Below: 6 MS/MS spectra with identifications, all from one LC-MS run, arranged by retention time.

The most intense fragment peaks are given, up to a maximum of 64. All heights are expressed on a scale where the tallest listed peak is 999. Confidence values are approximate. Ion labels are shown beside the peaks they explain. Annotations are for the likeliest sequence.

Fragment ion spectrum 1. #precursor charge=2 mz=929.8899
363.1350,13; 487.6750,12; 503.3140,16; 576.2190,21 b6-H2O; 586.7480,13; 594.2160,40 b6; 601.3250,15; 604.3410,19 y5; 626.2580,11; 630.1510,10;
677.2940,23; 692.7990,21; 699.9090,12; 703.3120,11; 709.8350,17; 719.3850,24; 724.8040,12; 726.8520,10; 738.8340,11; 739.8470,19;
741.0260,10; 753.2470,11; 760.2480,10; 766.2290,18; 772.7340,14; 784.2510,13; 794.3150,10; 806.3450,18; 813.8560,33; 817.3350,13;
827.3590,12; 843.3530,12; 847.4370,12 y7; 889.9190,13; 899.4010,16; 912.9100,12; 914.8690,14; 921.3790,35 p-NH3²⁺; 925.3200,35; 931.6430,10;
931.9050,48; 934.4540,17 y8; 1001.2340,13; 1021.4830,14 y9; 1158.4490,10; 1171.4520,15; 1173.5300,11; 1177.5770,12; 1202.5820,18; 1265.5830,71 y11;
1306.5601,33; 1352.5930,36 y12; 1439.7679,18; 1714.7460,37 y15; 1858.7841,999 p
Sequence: SGSM[+15.9949]QSPM[+15.9949]SSQDTSQLR (90%)

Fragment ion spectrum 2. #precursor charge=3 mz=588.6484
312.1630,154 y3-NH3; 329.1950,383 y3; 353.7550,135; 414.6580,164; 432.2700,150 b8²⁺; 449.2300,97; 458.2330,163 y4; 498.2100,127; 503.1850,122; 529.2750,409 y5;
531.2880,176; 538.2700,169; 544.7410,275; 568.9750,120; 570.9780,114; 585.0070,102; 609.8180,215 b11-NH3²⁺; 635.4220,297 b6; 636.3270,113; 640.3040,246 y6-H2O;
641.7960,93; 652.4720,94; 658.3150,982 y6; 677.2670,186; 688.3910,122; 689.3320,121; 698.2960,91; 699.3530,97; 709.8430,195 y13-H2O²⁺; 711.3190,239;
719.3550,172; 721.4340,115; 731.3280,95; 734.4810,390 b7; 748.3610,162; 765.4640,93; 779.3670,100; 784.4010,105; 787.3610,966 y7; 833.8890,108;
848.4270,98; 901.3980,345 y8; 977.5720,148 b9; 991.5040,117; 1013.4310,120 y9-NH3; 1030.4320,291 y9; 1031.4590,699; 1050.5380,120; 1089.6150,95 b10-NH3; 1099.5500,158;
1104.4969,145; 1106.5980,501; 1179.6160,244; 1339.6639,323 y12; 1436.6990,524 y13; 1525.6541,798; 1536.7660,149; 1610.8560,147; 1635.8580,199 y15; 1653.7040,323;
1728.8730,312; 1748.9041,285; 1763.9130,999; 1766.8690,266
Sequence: KKAPPLVENEEAEPGR (99%)

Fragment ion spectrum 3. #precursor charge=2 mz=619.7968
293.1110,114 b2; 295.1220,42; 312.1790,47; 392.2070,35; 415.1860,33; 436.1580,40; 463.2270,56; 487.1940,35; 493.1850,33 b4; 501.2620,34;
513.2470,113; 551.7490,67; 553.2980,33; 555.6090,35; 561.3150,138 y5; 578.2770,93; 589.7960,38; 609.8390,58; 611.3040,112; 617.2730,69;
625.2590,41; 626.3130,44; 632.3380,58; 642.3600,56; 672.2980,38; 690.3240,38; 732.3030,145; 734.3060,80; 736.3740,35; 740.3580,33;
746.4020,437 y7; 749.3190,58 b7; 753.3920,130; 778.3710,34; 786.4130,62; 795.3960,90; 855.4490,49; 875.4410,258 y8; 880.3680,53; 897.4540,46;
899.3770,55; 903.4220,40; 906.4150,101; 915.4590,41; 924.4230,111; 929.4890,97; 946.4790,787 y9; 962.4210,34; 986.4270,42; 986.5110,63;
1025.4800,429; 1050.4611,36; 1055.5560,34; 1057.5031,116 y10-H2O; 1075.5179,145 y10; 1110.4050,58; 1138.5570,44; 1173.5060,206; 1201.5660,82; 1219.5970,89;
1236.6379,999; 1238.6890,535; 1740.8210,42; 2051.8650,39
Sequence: YEAEGQALTEK (99%)

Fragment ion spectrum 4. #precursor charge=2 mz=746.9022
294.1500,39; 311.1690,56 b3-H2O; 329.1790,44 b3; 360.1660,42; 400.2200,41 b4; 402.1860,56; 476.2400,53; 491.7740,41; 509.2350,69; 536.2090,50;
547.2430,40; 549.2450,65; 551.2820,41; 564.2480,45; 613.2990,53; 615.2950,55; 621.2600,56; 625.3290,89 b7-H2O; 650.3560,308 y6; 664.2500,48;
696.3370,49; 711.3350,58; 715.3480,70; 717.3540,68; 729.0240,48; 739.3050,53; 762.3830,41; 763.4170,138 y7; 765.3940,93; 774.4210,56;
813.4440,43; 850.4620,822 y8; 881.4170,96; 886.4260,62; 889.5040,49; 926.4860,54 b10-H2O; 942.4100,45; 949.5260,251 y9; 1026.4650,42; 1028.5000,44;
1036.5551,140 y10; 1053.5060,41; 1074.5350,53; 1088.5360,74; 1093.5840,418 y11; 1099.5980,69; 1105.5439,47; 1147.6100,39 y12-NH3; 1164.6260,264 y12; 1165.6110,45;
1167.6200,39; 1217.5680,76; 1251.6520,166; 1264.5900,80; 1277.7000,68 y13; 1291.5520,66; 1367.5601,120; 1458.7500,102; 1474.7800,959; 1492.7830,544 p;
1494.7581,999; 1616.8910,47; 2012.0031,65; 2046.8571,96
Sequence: QSIAGSVSITSLSSR (99%)

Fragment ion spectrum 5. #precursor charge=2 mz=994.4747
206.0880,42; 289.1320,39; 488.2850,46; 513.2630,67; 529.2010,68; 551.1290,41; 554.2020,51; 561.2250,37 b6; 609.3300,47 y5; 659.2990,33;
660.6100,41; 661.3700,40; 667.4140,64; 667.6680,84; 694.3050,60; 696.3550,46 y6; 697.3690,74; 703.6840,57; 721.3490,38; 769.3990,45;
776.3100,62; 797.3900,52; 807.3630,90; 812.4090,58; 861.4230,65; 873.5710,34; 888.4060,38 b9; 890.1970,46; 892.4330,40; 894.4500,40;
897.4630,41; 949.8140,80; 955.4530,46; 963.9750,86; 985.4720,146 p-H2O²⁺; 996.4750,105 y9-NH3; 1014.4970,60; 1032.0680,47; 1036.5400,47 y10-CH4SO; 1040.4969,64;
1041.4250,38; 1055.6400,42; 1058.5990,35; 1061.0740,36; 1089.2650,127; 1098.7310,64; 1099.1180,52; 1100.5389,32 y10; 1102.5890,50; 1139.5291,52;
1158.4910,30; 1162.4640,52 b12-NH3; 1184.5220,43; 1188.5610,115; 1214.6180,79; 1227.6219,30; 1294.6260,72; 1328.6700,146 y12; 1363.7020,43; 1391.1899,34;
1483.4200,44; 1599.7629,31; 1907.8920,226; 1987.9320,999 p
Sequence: NSSQGSVDLSM[+15.9949]GLSSFISR (90%)

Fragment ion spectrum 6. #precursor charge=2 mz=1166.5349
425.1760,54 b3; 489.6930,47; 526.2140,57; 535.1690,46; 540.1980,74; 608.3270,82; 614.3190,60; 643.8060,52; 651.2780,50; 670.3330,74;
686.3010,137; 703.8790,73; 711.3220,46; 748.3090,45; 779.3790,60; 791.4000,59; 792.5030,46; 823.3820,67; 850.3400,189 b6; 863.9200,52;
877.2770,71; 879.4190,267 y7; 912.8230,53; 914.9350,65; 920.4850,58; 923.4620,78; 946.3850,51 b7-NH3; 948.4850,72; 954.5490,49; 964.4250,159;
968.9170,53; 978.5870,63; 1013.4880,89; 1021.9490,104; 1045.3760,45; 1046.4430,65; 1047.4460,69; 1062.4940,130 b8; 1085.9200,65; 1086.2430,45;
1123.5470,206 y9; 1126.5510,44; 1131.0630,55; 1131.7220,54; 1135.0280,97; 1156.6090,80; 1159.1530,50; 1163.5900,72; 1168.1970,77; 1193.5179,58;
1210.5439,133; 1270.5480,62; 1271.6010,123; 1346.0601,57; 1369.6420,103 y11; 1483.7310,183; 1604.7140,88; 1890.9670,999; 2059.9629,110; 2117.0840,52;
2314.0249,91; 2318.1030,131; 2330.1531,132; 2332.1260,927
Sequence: NFYDFYLVM[+15.9949]PFM[+15.9949]QTDLQK (90%)

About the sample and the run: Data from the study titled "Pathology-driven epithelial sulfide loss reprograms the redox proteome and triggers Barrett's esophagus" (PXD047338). Origin (species): Homo sapiens. Sample conditions: material: esophageal biopsy. The proteins underwent trypsin digestion. MS/MS acquired on timsTOF Pro 2.